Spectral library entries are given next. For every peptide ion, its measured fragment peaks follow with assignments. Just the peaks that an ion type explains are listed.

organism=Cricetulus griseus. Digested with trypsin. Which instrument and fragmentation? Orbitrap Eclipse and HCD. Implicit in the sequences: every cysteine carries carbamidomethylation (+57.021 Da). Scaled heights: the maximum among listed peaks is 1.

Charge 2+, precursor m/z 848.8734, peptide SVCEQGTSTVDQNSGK
159.112 0.338 a2 | 187.107 0.181 b2 | 204.134 0.198 y2 | 262.085 0.116 internal-CE-CO | 290.080 0.492 internal-CE | 291.166 0.195 y3
347.138 0.375 b3 | 405.208 0.214 y4 | 418.137 0.441 internal-CEQ | 458.169 0.070 b4-H2O | 476.179 0.156 b4 | 516.240 0.090 y5-NH3
533.267 0.206 y5 | 631.262 0.052 y6-NH3 | 648.292 0.515 y6 | 667.296 0.065 y13-NH3^2+ | 746.823 0.121 y14-H2O^2+ | 755.825 0.080 y14^2+
756.323 0.087 y14^2+ 13C | 762.313 0.070 b7 | 840.364 0.089 precursor-NH3^2+ | 935.442 0.568 y9 | 1036.490 0.321 y10 | 1075.494 0.160 y11-H2O
1093.511 1.000 y11 | 1203.561 0.085 y12-H2O | 1204.541 0.358 y12-NH3 | 1221.572 0.324 y12 | 1350.618 0.246 y13 | 1510.646 0.168 y14
ID confidence: 0.99

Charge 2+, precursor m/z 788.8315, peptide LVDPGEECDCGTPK
185.091 0.073 internal-DP-CO | 185.165 0.350 a2 | 213.087 0.044 internal-DP | 213.159 0.176 b2 | 226.154 0.037 y2-H2O | 244.165 0.265 y2
270.108 0.055 internal-DPG | 284.124 0.053 internal-PGE | 328.187 0.150 b3 | 345.213 0.018 y3 | 384.220 0.018 y4-H2O | 399.152 0.053 internal-DPGE
413.166 0.038 internal-PGEE | 562.267 0.083 y5 | 611.302 0.021 b6 | 616.237 0.175 y11-H2O^2+ | 625.243 1.000 y11^2+ | 673.750 0.076 y12-H2O^2+
677.291 0.041 y6 | 682.756 0.323 y12^2+ | 688.219 0.048 internal-PGEECD | 780.324 0.021 precursor-NH3^2+ | 837.317 0.118 y7 | 948.352 0.043 y8-H2O
966.358 0.184 y8 | 1077.399 0.020 y9-H2O | 1095.403 0.093 y9 | 1134.420 0.023 y10-H2O | 1152.425 0.233 y10 | 1231.469 0.045 y11-H2O
1249.478 0.457 y11 | 1346.482 0.024 y12-H2O | 1364.508 0.221 y12
ID confidence: 0.99

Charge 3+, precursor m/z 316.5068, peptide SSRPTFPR
112.087 0.076 immonium R-NH3 | 120.080 1.000 immonium F | 147.076 0.089 a2 | 175.118 0.468 y1 | 255.145 0.090 y2-NH3 | 272.171 0.555 y2
309.170 0.075 y5^2+ | 331.171 0.115 b3 | 378.705 0.053 y6-NH3^2+ | 387.224 0.120 y6^2+ | 419.238 0.119 y3 | 421.737 0.060 y7-H2O^2+
430.739 0.783 y7^2+ | 501.279 0.065 a5 | 511.264 0.137 b5-H2O | 520.290 0.057 y4 | 529.270 0.259 b5 | 617.335 0.077 y5
ID confidence: 0.99

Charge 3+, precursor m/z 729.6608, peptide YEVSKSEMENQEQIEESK
216.134 0.199 y2-H2O | 234.145 0.368 y2 | 265.118 1.000 a2 | 275.101 0.214 b2-H2O | 293.112 0.929 b2 | 345.174 0.133 y3-H2O
363.187 0.175 y3 | 474.219 0.102 y4-H2O | 492.229 0.402 y4 | 544.249 0.045 y9-NH3^2+ | 605.318 0.307 y5 | 607.304 0.046 b5
694.334 0.064 b6 | 716.345 0.154 y6-NH3 | 733.372 0.382 y6 | 805.367 0.059 b7-H2O | 844.403 0.056 y7-H2O | 862.410 0.360 y7
898.401 0.063 y15^2+ | 939.413 0.172 y16-NH3^2+ | 939.921 0.262 y16-NH3^2+ 13C | 954.410 0.074 b8 | 990.471 0.105 y8 | 991.473 0.126 y8 13C
1083.466 0.079 b9 | 1104.513 0.101 y9
ID confidence: 0.99

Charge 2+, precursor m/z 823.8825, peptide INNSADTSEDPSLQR
175.118 0.102 y1 | 200.139 0.040 a2 | 202.082 0.050 internal-NS | 211.107 0.051 b2-NH3 | 228.134 0.293 b2 | 229.093 0.095 internal-NN
273.119 0.034 internal-NSA | 298.112 0.023 internal-NNS-H2O | 303.176 0.075 y2 | 316.124 0.046 internal-NNS | 325.150 0.047 b3-NH3 | 342.179 0.104 b3
387.162 0.043 internal-NNSA | 388.143 0.039 internal-NSAD | 411.199 0.042 b4-H2O | 412.185 0.039 b4-NH3 | 416.261 0.022 y3 | 429.208 0.080 b4
483.221 0.047 b5-NH3 | 500.244 0.028 b5 | 503.294 0.021 y4 | 598.246 0.027 b6-NH3 | 600.345 1.000 y5 | 615.270 0.037 b6
644.289 0.030 y12-H2O^2+ | 699.288 0.026 b7-NH3 | 701.314 0.036 y13-H2O^2+ | 710.317 0.028 y13^2+ | 715.371 0.165 y6 | 758.337 0.025 y14-H2O^2+
758.828 0.037 y14-NH3^2+ | 814.870 0.030 precursor-H2O^2+ | 815.368 0.060 precursor-NH3^2+ | 844.413 0.153 y7 | 931.444 0.357 y8 | 1030.403 0.034 b10-NH3
1032.494 0.380 y9 | 1047.418 0.034 b10 | 1129.510 0.048 y10-H2O | 1147.518 0.514 y10 | 1200.540 0.028 y11-H2O | 1218.554 0.361 y11
1287.590 0.021 y12-H2O | 1305.585 0.245 y12 | 1419.631 0.221 y13 | 1533.670 0.035 y14
ID confidence: 0.99